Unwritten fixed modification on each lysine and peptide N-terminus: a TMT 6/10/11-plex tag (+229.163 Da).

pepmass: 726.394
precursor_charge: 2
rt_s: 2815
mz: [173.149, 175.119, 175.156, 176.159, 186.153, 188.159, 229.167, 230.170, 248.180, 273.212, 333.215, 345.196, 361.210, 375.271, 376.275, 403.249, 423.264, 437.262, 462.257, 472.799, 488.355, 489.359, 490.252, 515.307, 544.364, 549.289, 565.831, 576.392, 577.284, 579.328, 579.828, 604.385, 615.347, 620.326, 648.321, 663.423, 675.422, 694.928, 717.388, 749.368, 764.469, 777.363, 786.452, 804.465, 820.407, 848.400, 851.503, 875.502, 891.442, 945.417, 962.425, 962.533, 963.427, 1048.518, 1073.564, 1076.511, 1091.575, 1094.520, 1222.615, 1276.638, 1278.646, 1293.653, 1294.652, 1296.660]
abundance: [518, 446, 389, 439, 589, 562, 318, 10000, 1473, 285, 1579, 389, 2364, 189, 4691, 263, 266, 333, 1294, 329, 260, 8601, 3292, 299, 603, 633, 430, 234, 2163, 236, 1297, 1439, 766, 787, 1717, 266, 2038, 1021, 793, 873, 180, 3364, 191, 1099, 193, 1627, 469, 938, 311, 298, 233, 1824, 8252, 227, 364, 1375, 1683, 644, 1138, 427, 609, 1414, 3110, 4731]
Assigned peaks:
230.170: tag ion
333.215: a1
361.210: b1
376.275: y1
462.257: a2
489.359: y2
490.252: b2
549.289: a3
577.284: b3
604.385: y3
620.326: a4
648.321: b4
675.422: y4
717.388: precursor-H2O²⁺
749.368: a5
777.363: b5
786.452: y5-H2O
804.465: y5
820.407: a6
848.400: b6
875.502: y6
945.417: b7-H2O
962.533: y7
963.427: b7
1048.518: a8
1073.564: y8-H2O
1076.511: b8
1091.575: y8
Rank 1: MESAEADLK - high, 99%
PTMs: only the fixed ones | Molecular formula: C56[13C]8H108N12[15N]2O21S | Share of listed intensity explained: 71% | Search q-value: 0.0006 | From protein: Klarsicht protein (klar, Q9Y0E4) | Protein's organism: Drosophila melanogaster | Residues whose order the peaks leave open: none

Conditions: Sample from Drosophila melanogaster. Proteolysis was carried out with trypsin. The peptide ions were fragmented by HCD; the mass spectrometer was Orbitrap Fusion.